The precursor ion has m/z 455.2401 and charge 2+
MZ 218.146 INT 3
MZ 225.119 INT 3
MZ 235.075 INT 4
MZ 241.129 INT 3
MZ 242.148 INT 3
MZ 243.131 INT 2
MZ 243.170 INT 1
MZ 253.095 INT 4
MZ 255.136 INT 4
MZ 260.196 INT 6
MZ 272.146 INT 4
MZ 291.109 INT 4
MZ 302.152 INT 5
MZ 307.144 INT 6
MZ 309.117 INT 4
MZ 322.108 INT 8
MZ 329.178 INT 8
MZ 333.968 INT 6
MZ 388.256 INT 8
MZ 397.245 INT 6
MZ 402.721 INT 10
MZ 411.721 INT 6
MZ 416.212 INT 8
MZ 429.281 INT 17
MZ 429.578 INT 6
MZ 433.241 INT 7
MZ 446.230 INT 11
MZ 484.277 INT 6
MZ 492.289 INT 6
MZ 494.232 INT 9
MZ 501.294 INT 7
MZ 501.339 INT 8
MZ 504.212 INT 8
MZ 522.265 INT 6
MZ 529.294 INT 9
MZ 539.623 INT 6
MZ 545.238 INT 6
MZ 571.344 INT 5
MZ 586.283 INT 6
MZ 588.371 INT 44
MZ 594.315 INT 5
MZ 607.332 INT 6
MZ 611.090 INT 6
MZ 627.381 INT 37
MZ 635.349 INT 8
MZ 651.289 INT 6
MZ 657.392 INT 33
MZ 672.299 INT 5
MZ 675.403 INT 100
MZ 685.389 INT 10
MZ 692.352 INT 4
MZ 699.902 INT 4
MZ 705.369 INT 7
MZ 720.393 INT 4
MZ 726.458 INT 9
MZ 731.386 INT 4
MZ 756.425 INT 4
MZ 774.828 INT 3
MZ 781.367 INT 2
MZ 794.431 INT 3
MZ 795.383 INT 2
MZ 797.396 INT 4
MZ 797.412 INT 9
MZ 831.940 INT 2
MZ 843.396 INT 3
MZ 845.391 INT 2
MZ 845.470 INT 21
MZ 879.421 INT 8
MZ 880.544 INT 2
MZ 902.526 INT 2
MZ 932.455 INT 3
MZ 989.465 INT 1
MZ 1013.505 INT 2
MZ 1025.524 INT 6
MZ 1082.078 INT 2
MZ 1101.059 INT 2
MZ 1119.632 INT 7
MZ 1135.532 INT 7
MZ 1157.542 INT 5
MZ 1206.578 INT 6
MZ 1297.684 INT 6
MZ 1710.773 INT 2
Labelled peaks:
y2 +IK: 260.196
y3 +Q: 388.256
y4 +L: 501.339
y5 +S: 588.371
y6 +S: 675.403
y7++ +M[+15.9949]: 411.721
b2 +SM[+15.9949]: 235.075
b3 +S: 322.108
y2-NH3: 243.170
y5-NH3: 571.344
y6-H2O: 657.392
y7-H2O++: 402.721
b5-H2O: 504.212
b6-CH4SO: 586.283
p-H2O++: 446.230
int. SSLQ: 416.212
Best match: SM[+15.9949]SSLQIK, 99%
Formula: C37H68N10O14S
Share of listed intensity explained: 41%
Protein: ATP-dependent RNA helicase DDX19A (Ddx19a, Q61655)
Location: 19-26
Organism: Mus musculus
Measured neutral mass: 908.466 Da

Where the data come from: Sample: Mus musculus. Sample conditions: treatment: proximity-dependent biotinylation of Lima1 interactors; extract: anti-biotin antibody enrichment of biotinylated peptides. The enzyme used for digestion was trypsin. Instrument = timsTOF Pro. Fragment m/z values are singly charged equivalents where a charge could be assigned, and as recorded otherwise.